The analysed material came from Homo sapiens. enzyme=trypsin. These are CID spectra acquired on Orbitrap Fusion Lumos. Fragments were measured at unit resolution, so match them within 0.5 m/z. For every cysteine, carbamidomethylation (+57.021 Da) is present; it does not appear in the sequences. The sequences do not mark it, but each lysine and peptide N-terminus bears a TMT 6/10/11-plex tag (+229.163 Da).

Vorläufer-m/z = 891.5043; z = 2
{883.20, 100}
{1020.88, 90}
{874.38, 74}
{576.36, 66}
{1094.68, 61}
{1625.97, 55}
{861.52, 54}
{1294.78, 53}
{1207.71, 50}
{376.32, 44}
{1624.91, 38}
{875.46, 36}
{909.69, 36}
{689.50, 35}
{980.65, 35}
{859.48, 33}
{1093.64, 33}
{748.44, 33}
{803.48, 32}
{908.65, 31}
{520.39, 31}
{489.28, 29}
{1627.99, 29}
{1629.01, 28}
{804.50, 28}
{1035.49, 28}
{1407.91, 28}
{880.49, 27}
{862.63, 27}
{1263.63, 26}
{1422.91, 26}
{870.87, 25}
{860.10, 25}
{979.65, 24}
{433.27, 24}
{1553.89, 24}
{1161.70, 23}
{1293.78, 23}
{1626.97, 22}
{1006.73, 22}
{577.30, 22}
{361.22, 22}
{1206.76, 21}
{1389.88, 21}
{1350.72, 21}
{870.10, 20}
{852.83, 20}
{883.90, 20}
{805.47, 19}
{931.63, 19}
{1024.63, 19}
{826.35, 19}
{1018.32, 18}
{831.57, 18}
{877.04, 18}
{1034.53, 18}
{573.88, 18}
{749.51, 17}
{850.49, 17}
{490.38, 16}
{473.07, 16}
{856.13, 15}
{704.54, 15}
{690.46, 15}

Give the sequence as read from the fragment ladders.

Converting the precursor at m/z 891.5043 (2+) to neutral mass gives 1780.994 Da.

From a start of water plus a proton (19.018), the y ions read from the C-terminal end:
y1 376.32: +357.30 = K(+229.16)
y(n) 704.54: +328.22 = an unresolved gap
y(n) 908.65: +204.11 = a gap that fits F + G, or G + M(+15.99) (order open)
y(n) 979.65: +71.00 = A
y(n) 1093.64: +113.99 = N
y(n) 1206.76: +113.12 = L/I
y(n) 1293.78: +87.02 = S
Final y -> MH+: 488.22 = a gap that fits C(+57.02) + V, or M + Q, after taking off the terminal +229.16 (order open)

Starting from a proton (1.007), the b series reads from the N-terminus:
b1 361.22: +360.21 = M with the terminal +229.16
b2 489.28: +128.06 = Q
b4 689.50: +200.22 = a gap that fits A + E, or L/I + S, or T + V (order open)
b5 803.48: +113.98 = N
b6 874.38: +70.90 = A
b7 931.63: +57.25 = G

b 931.63 plus y 704.54 differs from the neutral mass plus two protons by 146.84 = F

Partial sequence: MQSLNAGF(328.22 Da)K. I and L are not distinguished.

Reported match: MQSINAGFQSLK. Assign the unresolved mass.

QSL accounts for the 328.22 gap (calc. 328.175).
The whole peptide comes to 1780.991 Da, against 1780.994 measured.

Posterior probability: 99%
Ions assigned: 874.38 = b6, 576.36 = b3 or y3, 376.32 = y1, 875.46 = b6 13C, 689.50 = b4, 1093.64 = y8, 803.48 = b5, 908.65 = y6, 489.28 = b2, 979.65 = y7, 1293.78 = y10, 361.22 = b1, 1206.76 = y9, 931.63 = b7, 704.54 = y4, 690.46 = b4 13C